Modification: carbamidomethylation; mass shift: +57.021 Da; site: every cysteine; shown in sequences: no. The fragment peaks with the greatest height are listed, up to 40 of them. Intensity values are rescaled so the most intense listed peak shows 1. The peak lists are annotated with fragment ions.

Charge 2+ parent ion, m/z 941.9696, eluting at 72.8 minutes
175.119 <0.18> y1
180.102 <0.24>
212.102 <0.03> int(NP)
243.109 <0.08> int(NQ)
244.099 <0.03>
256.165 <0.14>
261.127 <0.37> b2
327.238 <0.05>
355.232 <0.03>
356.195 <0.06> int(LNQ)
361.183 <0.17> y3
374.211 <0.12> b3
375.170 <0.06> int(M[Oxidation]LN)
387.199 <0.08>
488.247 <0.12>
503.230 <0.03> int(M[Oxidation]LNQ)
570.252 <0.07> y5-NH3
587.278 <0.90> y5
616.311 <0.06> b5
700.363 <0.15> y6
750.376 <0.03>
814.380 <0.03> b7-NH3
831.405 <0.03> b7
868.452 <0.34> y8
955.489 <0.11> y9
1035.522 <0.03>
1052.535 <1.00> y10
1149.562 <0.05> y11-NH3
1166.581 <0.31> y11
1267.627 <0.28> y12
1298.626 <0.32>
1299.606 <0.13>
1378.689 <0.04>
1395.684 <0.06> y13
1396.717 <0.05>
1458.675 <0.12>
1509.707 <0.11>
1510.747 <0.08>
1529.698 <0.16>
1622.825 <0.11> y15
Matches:
1. IM[Oxidation]LNQTNPSPALPEGER	99%
Mass error: -0.4 ppm | Share of listed intensity explained: 72% | Cleavages seen: 12 of 16 | Protein's organism: Ruegeria pomeroyi

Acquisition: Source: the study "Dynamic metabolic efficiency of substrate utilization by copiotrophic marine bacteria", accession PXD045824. Species in the dataset: Alteromonas macleodii and Ruegeria pomeroyi DSS-3. Conditions of this sample: strain: DSS-3; material: cells; medium: acetate. The digesting enzyme was trypsin. The peptides were measured on Orbitrap Fusion.